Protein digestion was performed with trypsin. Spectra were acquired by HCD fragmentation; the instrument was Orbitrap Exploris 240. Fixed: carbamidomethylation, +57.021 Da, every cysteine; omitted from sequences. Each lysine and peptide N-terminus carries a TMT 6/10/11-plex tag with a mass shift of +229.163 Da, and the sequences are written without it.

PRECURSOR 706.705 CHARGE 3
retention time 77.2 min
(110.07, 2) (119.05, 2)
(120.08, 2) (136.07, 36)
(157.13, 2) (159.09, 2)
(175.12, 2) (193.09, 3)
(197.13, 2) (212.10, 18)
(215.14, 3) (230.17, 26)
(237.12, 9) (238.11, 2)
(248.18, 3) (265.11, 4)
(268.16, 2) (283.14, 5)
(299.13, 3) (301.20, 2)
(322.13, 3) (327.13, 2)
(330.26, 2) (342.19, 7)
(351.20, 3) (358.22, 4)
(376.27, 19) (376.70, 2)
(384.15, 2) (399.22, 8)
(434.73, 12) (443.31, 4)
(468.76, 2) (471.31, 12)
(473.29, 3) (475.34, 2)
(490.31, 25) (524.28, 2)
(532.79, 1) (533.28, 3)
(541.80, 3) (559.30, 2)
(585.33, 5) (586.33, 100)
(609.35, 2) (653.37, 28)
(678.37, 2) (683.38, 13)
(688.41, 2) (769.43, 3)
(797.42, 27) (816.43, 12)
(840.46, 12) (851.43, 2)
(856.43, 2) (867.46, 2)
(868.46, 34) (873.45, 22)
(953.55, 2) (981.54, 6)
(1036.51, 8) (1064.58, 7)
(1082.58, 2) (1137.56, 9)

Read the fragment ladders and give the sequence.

Precursor at m/z 706.705 and 3+, hence neutral mass 2117.093 Da.

y-ion ladder, read starting at the C-terminus, from H2O plus a proton (19.018):
y1 376.27: +357.25 = K(+229.16)
y2 490.31: +114.04 = N
y3 653.37: +163.06 = Y
y4 816.43: +163.06 = Y
y5 873.45: +57.02 = G
y6 1036.51: +163.06 = Y
y7 1137.56: +101.05 = T
Interval from the last y ion to the full peptide (MH+): 980.54 = a stretch that the mass alone does not identify

b ladder (N-terminus first), start = proton (1.007):
b1 301.20: +300.19 = A with the terminal +229.16
b2 358.22: +57.02 = G
b3 471.31: +113.09 = L/I
b4 586.33: +115.02 = D
b5 683.38: +97.05 = P
b6 797.42: +114.04 = N
b7 868.46: +71.04 = A
b8 981.54: +113.08 = L/I
b9 1082.58: +101.04 = T

Answer: the peptide is AGIDPNAITYGYYNK, with calculated mass 2117.120 Da. The mass differences alone cannot distinguish L from I.

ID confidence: 0.99
Labelled peaks:
m/z 586.33: b4
m/z 136.07: immonium Y
m/z 868.46: b7
m/z 653.37: y3
m/z 797.42: b6
m/z 230.17: tag ion
m/z 490.31: y2
m/z 873.45: y5
m/z 376.27: y1
m/z 212.10: int. PN
m/z 683.38: b5
m/z 840.46: a7
m/z 471.31: b3
m/z 816.43: y4
m/z 237.12: int. TY-28
m/z 1137.56: y7
m/z 1036.51: y6
m/z 1064.58: b9-18
m/z 981.54: b8
m/z 283.14: int. PNA
m/z 443.31: a3
m/z 358.22: b2
m/z 265.11: int. TY
m/z 322.13: int. TYG
m/z 769.43: a6
m/z 215.14: int. IT
m/z 473.29: y2-17
m/z 1082.58: b9
m/z 197.13: int. IT-18
m/z 327.13: int. DPN
m/z 856.43: y5-17
m/z 301.20: b1
m/z 851.43: b7-17
m/z 384.15: int. YGY
m/z 953.55: a8